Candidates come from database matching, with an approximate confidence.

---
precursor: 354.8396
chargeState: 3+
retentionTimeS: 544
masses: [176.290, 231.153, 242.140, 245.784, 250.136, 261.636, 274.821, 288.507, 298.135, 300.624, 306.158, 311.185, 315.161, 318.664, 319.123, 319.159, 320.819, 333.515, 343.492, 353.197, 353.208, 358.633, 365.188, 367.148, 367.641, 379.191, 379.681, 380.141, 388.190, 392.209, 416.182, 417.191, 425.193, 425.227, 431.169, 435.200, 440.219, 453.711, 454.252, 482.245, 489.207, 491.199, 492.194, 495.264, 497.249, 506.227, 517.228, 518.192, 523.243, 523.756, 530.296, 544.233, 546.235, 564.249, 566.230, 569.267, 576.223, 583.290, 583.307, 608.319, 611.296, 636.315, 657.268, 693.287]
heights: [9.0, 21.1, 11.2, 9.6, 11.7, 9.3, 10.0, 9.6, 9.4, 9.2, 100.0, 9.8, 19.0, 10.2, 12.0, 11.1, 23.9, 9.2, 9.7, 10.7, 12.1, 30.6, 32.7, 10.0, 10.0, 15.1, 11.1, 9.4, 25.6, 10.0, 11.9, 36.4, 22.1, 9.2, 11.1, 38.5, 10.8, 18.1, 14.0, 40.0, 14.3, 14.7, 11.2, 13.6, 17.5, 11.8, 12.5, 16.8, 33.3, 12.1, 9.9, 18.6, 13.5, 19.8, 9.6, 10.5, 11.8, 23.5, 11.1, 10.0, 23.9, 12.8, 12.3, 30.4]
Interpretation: (cam)-RREEEMR
Estimated probability: 0.75
Fragment annotation: [(306.158, "y2"), (482.245, "b3-NH3"), (435.200, "y3"), (417.191, "y3-H2O"), (693.287, "y5"), (611.296, "b4-NH3"), (425.193, "y6++"), (564.249, "y4"), (544.233, "int. REEE"), (546.235, "y4-H2O"), (353.208, "b2-NH3"), (250.136, "b3++")]

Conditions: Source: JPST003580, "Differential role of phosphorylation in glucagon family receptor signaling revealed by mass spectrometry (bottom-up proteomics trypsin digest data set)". The analysed material came from Homo sapiens. Conditions of this sample: strain: FreeStyle 293-F; material: cells; treatment: biotinylated GCGR antagonist; dose: 1 µM; time: 10 min. Proteins were digested with trypsin.